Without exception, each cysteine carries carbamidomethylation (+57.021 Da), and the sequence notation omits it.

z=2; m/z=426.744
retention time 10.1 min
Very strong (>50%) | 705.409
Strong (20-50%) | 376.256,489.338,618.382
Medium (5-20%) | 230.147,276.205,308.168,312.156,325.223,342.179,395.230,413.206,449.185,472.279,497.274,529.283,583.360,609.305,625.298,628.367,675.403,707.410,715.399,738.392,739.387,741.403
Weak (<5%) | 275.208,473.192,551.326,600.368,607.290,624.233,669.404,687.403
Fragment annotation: 275.208 = y2, 376.256 = y3, 472.279 = int(ELTK), 489.338 = y4, 600.368 = y5-H2O, 618.382 = y5, 687.403 = y6-H2O, 705.409 = y6
Candidate: FSELTKK (near certain)
Share of listed intensity explained: 52%
Bonds covered: 5 of 6

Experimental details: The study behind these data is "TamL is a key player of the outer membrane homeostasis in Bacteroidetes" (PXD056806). Sample: Flavobacterium johnsoniae. Recorded for this sample: medium: CYE medium. Digestion of the proteins employed trypsin. Instrument | timsTOF Pro.